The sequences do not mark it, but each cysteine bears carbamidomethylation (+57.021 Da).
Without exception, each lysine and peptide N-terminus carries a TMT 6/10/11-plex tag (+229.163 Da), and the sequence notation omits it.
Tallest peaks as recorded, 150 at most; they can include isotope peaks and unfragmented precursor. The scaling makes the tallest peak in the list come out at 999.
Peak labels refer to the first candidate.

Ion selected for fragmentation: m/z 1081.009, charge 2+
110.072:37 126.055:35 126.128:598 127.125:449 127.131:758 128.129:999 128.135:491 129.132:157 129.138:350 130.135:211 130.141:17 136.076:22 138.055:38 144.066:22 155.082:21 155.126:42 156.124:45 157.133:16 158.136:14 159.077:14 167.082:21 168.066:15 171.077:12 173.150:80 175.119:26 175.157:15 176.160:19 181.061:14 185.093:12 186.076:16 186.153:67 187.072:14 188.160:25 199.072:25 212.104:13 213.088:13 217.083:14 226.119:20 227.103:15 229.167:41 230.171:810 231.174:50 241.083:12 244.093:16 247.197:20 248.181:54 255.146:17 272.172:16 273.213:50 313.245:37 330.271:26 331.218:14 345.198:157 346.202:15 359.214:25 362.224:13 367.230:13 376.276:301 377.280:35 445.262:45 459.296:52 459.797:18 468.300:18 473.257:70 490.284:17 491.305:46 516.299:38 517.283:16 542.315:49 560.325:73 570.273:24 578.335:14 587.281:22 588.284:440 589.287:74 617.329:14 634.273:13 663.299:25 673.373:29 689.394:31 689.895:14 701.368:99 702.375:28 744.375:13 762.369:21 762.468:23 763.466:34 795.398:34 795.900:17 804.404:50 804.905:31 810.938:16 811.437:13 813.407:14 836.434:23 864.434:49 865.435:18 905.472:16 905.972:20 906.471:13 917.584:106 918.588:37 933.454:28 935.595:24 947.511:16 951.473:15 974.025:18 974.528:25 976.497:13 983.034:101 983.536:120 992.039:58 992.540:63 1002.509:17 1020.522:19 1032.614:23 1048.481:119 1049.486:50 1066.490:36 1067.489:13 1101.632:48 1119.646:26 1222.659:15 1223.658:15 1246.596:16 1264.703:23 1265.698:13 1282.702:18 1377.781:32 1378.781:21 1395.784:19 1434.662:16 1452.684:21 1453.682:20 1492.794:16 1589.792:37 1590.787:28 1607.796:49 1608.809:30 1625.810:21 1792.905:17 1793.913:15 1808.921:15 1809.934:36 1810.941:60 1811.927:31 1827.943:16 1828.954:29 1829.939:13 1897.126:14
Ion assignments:
| m/z | ion |
|---|---|
| 376.28 | y1 |
| 491.31 | y2 |
| 345.20 | b1 |
| 473.26 | b2 |
| 588.28 | b3 |
| 701.37 | b4 |
| 864.43 | b5 |
| 560.33 | y3-H3PO4 |
| 917.58 | y4-H3PO4 |
| 1032.61 | y5-H3PO4 |
| 570.27 | b3-H2O |
| 933.45 | b6-H3PO4 |
| 1048.48 | b7-H3PO4 |
| 445.26 | a2 |
| 673.37 | a4 |
| 836.43 | a5 |
| 136.08 | imm Y |
| 230.17 | intact tag |
| 126.13 | reporter ion |
| 127.13 | reporter ion |
| 127.13 | reporter ion |
| 128.13 | reporter ion |
| 128.14 | reporter ion |
| 129.13 | reporter ion |
| 129.14 | reporter ion |
| 130.14 | reporter ion |
| 130.14 | reporter ion |
| 231.17 | intact tag 13C |
| 346.20 | b1 13C |
| 377.28 | y1 13C |
| 589.29 | b3 13C |
| 702.38 | b4 13C |
| 865.44 | b5 13C |
| 918.59 | y4-H3PO4 13C |
| 1049.49 | b7-H3PO4 13C |
Rank 1: DQDLYS(ph)DKS(ph)DK (confidence 99%)
Chemical formula: C78[13C]12H146N17[15N]3O36P2 | Calculated mass: 2159.9997 Da | Share of listed intensity explained: 69% | Backbone bonds with an ion: 7 of 10 | Protein match: Oxysterol-binding protein-related protein 8 (Osbpl8, B9EJ86) | Position in protein: 323-333 | Measured neutral mass: 2160.003 Da

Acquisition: The specimen is from Mus musculus. Experimental condition: strain: C57BL/6J; material: pancreatic islets.